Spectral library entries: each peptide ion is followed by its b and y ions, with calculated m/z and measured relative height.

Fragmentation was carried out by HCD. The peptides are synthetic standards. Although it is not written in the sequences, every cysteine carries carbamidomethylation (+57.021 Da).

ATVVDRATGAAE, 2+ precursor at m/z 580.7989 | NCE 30
<pre>
889.437 = 100 [y9],
219.098 = 99 [y2],
148.060 = 96 [y1],
942.500 = 92 [b10],
790.369 = 57 [y8],
988.506 = 52 [y10],
1013.537 = 52 [b11],
173.092 = 39 [b2],
871.463 = 29 [b9],
814.442 = 26 [b8],
471.754 = 16 [b10^2+],
713.394 = 12 [b7],
642.357 = 11 [b6],
675.342 = 11 [y7],
272.160 = 10 [b3],
436.235 = 10 [b9^2+],
347.156 = 7 [y4],
507.272 = 7 [b11^2+],
448.204 = 6 [y5],
290.135 = 5 [y3],
371.229 = 3 [b4],
486.256 = 2 [b5],
1089.553 = 2 [y11]
</pre>

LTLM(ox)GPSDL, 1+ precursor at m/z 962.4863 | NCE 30
<pre>
488.235 = 100 [y5],
431.214 = 78 [y4],
635.271 = 54 [y6],
475.258 = 34 [b4],
328.223 = 19 [b3],
532.280 = 15 [b5],
748.355 = 14 [y7],
215.139 = 13 [b2],
334.161 = 13 [y3],
831.392 = 9 [b8],
247.129 = 5 [y2],
132.102 = 4 [y1]
</pre>

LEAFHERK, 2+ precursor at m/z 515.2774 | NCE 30
<pre>
394.214 = 100 [y6^2+],
787.421 = 85 [y6],
243.134 = 70 [b2],
569.315 = 56 [y4],
458.735 = 52 [y7^2+],
716.384 = 41 [y5],
314.171 = 37 [b3],
432.257 = 22 [y3],
303.214 = 20 [y2],
916.464 = 19 [y7],
358.696 = 17 [y5^2+],
147.113 = 15 [y1],
727.341 = 12 [b6],
285.161 = 8 [y4^2+],
442.225 = 8 [b7^2+],
598.298 = 4 [b5]
</pre>

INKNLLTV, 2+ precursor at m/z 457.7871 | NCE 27
<pre>
219.134 = 100 [y2],
801.483 = 54 [y7],
696.440 = 47 [b6],
583.356 = 36 [b5],
687.440 = 31 [y6],
118.086 = 25 [y1],
228.134 = 17 [b2],
399.248 = 16 [b7^2+],
797.488 = 16 [b7],
470.272 = 9 [b4],
356.229 = 7 [b3],
348.724 = 5 [b6^2+],
332.218 = 4 [y3],
292.182 = 2 [b5^2+],
559.345 = 1 [y5]
</pre>

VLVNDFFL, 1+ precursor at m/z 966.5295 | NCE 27
<pre>
541.298 = 100 [b5],
688.366 = 92 [b6],
213.160 = 79 [b2],
835.435 = 47 [b7],
312.228 = 37 [b3],
754.377 = 24 [y6],
655.309 = 23 [y5],
426.271 = 18 [b4],
279.170 = 17 [y2]
</pre>

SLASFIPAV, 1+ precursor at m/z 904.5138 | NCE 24
<pre>
619.345 = 100 [b6],
286.176 = 45 [y3],
506.261 = 44 [b5],
399.260 = 15 [y4],
787.435 = 5 [b8],
359.193 = 3 [b4],
716.398 = 3 [b7],
272.160 = 2 [b3],
546.329 = 2 [y5]
</pre>

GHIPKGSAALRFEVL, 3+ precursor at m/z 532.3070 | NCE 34
<pre>
195.088 = 100 [b2],
308.172 = 56 [b3],
682.875 = 27 [b13^2+],
132.102 = 26 [y1],
1062.594 = 14 [y10],
847.504 = 13 [y7],
644.375 = 11 [y12^2+],
776.466 = 10 [y6],
918.541 = 7 [y8],
231.170 = 5 [y2],
595.848 = 5 [y11^2+],
663.382 = 5 [y5],
700.917 = 5 [y13^2+],
732.410 = 5 [b14^2+],
1005.573 = 3 [y9],
1190.689 = 3 [y11],
295.674 = 2 [b6^2+],
339.190 = 2 [b7^2+],
374.709 = 2 [b8^2+],
544.820 = 2 [b11^2+],
590.341 = 2 [b6],
618.354 = 2 [b12^2+],
748.410 = 2 [b8],
267.163 = 1 [b5^2+],
405.224 = 1 [b4],
531.801 = 1 [y10^2+]
</pre>

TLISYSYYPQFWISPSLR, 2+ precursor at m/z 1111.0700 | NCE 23
<pre>
1230.663 = 100 [y10],
559.320 = 42 [y5],
1393.726 = 27 [y11],
472.288 = 26 [y4],
991.477 = 19 [b8],
858.483 = 17 [y7],
1643.822 = 13 [y13],
672.404 = 12 [y6],
1556.790 = 9 [y12],
828.414 = 8 [b7],
947.462 = 8 [y15^2+],
1004.004 = 8 [y16^2+],
665.350 = 6 [b6],
215.139 = 5 [b2],
578.318 = 5 [b5],
1005.552 = 5 [y8],
1088.530 = 5 [b9],
1363.657 = 5 [b11],
1662.820 = 5 [b13],
328.223 = 4 [b3],
415.255 = 4 [b4],
903.946 = 4 [y14^2+],
175.119 = 3 [y1],
1549.736 = 3 [b12],
1749.852 = 3 [b14]
</pre>

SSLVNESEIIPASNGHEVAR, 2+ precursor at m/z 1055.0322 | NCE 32
<pre>
1037.512 = 100 [y10],
1150.596 = 25 [y11],
1479.755 = 13 [y14],
1263.680 = 12 [y12],
288.155 = 8 [b3],
1722.841 = 8 [y16],
1392.723 = 7 [y13],
630.309 = 5 [b6],
846.384 = 5 [b8],
869.422 = 4 [y8],
940.460 = 4 [y9],
1608.798 = 4 [y15],
345.224 = 3 [y3],
387.224 = 3 [b4],
175.119 = 2 [y1],
474.267 = 2 [y4],
501.267 = 2 [b5],
519.260 = 2 [y10^2+],
611.326 = 2 [y5],
668.347 = 2 [y6],
782.390 = 2 [y7],
959.468 = 2 [b9],
175.071 = 1 [b2],
740.381 = 1 [y14^2+]
</pre>

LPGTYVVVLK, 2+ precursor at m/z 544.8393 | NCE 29
<pre>
488.297 = 100 [y9^2+],
878.535 = 25 [y8],
147.113 = 11 [y1],
975.587 = 10 [y9],
260.197 = 9 [y2],
211.144 = 7 [b2],
829.482 = 7 [b8],
720.465 = 6 [y6],
359.265 = 5 [y3],
557.402 = 5 [y5],
821.513 = 5 [y7],
458.334 = 4 [y4],
730.413 = 4 [b7]
</pre>